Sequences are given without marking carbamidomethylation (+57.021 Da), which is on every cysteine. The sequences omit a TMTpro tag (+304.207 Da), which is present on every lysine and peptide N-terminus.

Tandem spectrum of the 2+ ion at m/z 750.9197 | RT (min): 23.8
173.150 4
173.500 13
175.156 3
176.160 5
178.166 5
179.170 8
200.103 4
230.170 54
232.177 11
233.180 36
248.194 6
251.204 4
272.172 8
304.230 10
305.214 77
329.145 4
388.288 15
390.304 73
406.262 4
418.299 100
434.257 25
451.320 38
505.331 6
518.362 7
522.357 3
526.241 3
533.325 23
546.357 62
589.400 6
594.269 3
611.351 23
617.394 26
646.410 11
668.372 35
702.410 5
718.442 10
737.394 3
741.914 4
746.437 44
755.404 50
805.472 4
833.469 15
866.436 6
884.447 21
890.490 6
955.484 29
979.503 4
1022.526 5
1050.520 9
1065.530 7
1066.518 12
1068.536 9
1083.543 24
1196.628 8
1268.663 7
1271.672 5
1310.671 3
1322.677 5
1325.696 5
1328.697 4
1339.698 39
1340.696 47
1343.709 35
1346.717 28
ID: IQAESGCK (prob. 0.99)
Elemental formula: C51[13C]14H111N13[15N]4O20S
Calculated monoisotopic mass: 1499.8263 Da
Matched intensity: 60%
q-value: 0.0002
From protein: Far upstream element binding protein 3 (Fubp3, G3V829)
Organism: Rattus norvegicus
Observed mass: 1499.825 Da
Labelled peaks: 451.320 y1 | 611.351 y2 | 668.372 y3 | 755.404 y4 | 884.447 y5 | 955.484 y6 | 1083.543 y7 | 418.299 b1 | 546.357 b2 | 617.394 b3 | 746.437 b4 | 833.469 b5 | 890.490 b6 | 1050.520 b7 | 737.394 y4-H2O | 866.436 y5-H2O | 1065.530 y7-H2O | 1066.518 y7-NH3 | 390.304 a1 | 518.362 a2 | 589.400 a3 | 718.442 a4 | 805.472 a5 | 1022.526 a7 | 741.914 parent-H2O 2+ | 200.103 internal-QA | 329.145 internal-QAE | 305.214 cleaved tag

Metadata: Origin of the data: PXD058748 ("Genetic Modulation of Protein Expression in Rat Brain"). The sample was sourced from Rattus norvegicus. Conditions of this sample: material: whole brain. The digestion used trypsin. Instrument and fragmentation method: Orbitrap Fusion, HCD.